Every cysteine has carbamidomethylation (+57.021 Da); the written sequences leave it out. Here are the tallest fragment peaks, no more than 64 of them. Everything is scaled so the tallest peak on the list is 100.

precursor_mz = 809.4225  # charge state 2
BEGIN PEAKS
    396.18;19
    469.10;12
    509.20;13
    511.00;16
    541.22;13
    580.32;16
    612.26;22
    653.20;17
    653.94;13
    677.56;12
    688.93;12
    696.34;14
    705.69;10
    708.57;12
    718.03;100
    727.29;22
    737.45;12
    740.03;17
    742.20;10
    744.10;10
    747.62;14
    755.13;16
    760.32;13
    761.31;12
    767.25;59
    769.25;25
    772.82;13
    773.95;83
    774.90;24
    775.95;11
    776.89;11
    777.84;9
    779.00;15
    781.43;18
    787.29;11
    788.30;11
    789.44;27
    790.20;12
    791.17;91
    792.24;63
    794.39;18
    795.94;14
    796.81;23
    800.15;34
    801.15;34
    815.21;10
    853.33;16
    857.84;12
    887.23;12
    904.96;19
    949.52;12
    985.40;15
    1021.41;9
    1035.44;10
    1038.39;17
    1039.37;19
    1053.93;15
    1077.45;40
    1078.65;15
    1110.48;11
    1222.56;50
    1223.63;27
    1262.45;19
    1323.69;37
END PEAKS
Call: ELLNAPADTIALTQ(+0.98)F [0.98]
PTMs: deamidation on Q14; Matched intensity: 22%; Backbone bonds with an ion: 7 of 14; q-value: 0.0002; Residues whose order the peaks leave open: E1-L3, N4-A5, P6-D8, T9-I10, Q14-F15
Assigned peaks: y3+ (396.18), y4+ (509.20), b5+ (541.22), y5+ (580.32), y7+ (794.39), prec-H2O++ (800.15), b10-NH3+ (1021.41), b10+ (1038.39), y10+ (1077.45), b12+ (1222.56), b12+ M+1 (1223.63), y12+ (1262.45), b13+ (1323.69)

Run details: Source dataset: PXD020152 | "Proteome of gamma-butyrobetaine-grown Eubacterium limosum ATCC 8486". The sample was sourced from Eubacterium limosum. Sample conditions: strain: ATCC 8486; genome: CP019962.1; material: cells; treatment: gamma-butyrobetaine as growth substrate; dose: 50 mM; medium: defined anaerobic low salt medium. Cleavage enzyme: trypsin. Acquisition instrument: Orbitrap Fusion. The fragment scans are low resolution (about ±0.5 m/z).